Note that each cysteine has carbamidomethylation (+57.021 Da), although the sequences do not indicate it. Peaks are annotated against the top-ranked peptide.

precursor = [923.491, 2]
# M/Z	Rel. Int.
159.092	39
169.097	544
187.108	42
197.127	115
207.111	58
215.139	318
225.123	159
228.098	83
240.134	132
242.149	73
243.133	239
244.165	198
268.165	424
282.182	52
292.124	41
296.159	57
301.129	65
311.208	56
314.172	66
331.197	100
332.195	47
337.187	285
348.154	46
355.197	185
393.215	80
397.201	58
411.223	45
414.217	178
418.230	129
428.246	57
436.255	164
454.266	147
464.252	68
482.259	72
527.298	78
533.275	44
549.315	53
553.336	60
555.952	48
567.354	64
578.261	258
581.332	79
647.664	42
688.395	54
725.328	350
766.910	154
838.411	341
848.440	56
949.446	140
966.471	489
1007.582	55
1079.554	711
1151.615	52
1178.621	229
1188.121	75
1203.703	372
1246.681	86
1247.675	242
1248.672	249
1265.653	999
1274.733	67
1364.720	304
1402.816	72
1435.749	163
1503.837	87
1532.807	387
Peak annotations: 244.165 [y(2)+ +PK] | 331.197 [y(3)+ +S] | 418.230 [y(4)+ +S] | 578.261 [y(5)+ +C] | 725.328 [y(6)+ +F] | 838.411 [y(7)+ +L] | 966.471 [y(8)+ +Q] | 1079.554 [y(9)+ +L] | 1178.621 [y(10)+ +V] | 1265.653 [y(11)+ +S] | 1364.720 [y(12)+ +V] | 1435.749 [y(13)+ +A] | 1532.807 [y(14)+ +P] | 766.910 [y(14)++] | 243.133 [b(2)+ +EL] | 314.172 [b(3)+ +A] | 411.223 [b(4)+ +P] | 482.259 [b(5)+ +A] | 581.332 [b(6)+ +V] | 949.446 [y(8)-NH3+] | 225.123 [b(2)-H2O+] | 296.159 [b(3)-H2O+] | 393.215 [b(4)-H2O+] | 464.252 [b(5)-H2O+] | 215.139 [a(2)+] | 454.266 [a(5)+] | 553.336 [a(6)+] | 169.097 [AP internal] | 187.108 [VS internal] | 240.134 [APA internal] | 242.149 [LQ internal] | 268.165 [PAV internal] | 282.182 [LAP internal] | 355.197 [PAVS internal]
Suggested sequence: ELAPAVSVLQLFCSSPK
Probability: 0.99
Modifications: only the fixed ones
Elemental formula: C83H136N20O25S
Calculated monoisotopic mass: 1844.9706 Da
Explained intensity: 72%
Backbone bonds with an ion: 14 of 16
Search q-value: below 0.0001
Stretches of unproven order: E1-L2, P16-K17

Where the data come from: The origin of the sample is Homo sapiens. The sample: material: retinal pigment epithelium, organelle-enriched fraction; clinical group: no AMD (Minnesota Grading System stage 1). Digest: trypsin. Spectra from Orbitrap Fusion Lumos.